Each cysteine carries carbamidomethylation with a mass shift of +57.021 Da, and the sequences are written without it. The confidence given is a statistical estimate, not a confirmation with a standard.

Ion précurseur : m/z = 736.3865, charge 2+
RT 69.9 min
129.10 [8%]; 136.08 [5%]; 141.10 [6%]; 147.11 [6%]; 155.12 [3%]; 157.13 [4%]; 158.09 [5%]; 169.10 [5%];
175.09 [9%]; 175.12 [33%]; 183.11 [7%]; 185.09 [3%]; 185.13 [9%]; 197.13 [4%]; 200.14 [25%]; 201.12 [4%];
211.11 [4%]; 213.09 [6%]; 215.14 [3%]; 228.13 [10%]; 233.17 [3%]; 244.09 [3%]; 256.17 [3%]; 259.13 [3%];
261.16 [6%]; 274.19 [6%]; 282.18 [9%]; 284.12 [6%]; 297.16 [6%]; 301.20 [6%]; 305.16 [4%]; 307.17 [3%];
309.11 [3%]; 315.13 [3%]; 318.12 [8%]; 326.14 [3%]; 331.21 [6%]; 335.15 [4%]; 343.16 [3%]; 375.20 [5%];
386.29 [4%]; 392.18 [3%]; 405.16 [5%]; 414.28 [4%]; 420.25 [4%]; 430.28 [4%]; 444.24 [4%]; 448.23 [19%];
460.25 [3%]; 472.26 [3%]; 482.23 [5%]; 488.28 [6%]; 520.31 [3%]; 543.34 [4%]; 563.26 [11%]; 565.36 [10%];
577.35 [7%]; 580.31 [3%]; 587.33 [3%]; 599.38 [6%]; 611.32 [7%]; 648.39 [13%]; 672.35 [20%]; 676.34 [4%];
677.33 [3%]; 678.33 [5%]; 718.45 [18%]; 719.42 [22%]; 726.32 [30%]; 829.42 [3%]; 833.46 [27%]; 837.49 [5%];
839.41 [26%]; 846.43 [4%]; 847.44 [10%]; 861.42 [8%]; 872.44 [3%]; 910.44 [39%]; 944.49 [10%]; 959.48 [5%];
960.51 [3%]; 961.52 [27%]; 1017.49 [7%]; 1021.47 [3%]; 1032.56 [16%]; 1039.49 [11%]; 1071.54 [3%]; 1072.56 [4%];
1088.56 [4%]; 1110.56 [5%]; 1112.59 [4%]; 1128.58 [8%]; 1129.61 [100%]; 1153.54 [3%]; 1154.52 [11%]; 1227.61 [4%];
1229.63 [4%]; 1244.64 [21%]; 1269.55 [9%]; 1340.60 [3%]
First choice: NIDPAQNAAFVGVR
How sure: 0.99
PTMs: none
Formula: C64H102N20O20
Calculated monoisotopic mass: 1470.7579 Da
Bond coverage: 12 of 13
Protein match: Adenosylhomocysteinase (g.30579, A0A1B6EU97)
Location: 32-45
Observed mass: 1470.758 Da
Ion assignments: y11 (1129.61) | y1 (175.12) | y8 (833.46) | y9 (961.52) | a2 (200.14) | y7 (719.42) | y12 (1244.64) | y10 (1032.56) | y6 (648.39) | y9-NH3 (944.49) | b2 (228.13) | y5 (577.35) | y3 (331.21) | y2 (274.19) | internal DPA (284.12) | internal PAQ (297.16) | y1-NH3 (158.09) | b2-NH3 (211.11) | y12-NH3 (1227.61) | y4 (430.28) | y11-NH3 (1112.59) | b3 (343.16) | b3-NH3 (326.14)
Another precursor seems to contribute: LAAENICNVLNNK, 2+, precursor 736.88. Ions: y1 (147.11) | b2 (185.13) | b3 (256.17) | y2 (261.16) | y3 (375.20) | y4 (488.28) | y7 (861.42) | y9 (1088.56)

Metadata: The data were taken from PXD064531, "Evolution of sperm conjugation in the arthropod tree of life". Sample details: organism: Cuerna striata; material: spermatostyles (pooled from several males); extract: SDS-PAGE gel slice, in-gel tryptic digest; fraction: gel slice 3. enzyme=trypsin. Instrument | Orbitrap Fusion Lumos.